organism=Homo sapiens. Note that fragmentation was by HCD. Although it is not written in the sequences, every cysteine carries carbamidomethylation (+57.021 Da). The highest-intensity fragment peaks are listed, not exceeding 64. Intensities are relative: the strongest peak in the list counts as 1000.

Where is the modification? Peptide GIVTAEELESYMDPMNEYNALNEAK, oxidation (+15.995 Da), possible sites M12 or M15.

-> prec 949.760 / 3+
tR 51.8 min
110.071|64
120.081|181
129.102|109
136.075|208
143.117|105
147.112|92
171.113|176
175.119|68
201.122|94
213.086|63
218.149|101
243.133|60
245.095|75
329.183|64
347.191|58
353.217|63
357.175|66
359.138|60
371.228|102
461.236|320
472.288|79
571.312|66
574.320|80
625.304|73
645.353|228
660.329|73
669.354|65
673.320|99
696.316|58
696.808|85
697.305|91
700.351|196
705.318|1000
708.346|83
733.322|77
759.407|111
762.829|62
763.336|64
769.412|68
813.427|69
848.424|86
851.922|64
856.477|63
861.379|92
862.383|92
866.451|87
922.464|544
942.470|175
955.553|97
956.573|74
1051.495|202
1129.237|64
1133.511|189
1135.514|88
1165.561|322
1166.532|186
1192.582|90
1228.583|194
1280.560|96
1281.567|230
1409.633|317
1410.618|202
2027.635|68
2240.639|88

The ions y(12)++ at 705.318, y(13)++ at 762.829 and y(12) at 1409.633 fit M15 and not M12. Modification site M15, peptide GIVTAEELESYMDPM(ox)NEYNALNEAK.

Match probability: 0.99
Peak assignments: 147.112 (y(1)), 218.149 (y(2)), 347.191 (y(3)), 461.236 (y(4)), 574.320 (y(5)), 645.353 (y(6)), 759.407 (y(7)), 922.464 (y(8)), 1051.495 (y(9)), 1165.561 (y(10)), 1409.633 (y(12)), 705.318 (y(12)++), 762.829 (y(13)++), 171.113 (b(2)), 371.228 (b(4)), 571.312 (b(6)), 700.351 (b(7)), 813.427 (b(8)), 942.470 (b(9)), 1192.582 (b(11)), 129.102 (y(1)-H2O), 201.122 (y(2)-NH3), 329.183 (y(3)-H2O), 673.320 (y(12)-CH4SO++), 696.316 (y(12)-H2O++), 696.808 (y(12)-NH3++), 1280.560 (y(22)-H2O++), 353.217 (b(4)-H2O), 143.117 (a(2)), 213.086 (int(DP)), 243.133 (int(EL)), 245.095 (int(PM(ox))), 357.175 (int(LNE)), 359.138 (int(PM(ox)N)), 136.075 (immonium Y), 697.305 (y(12)-NH3++ 13C), 763.336 (y(13)++ 13C)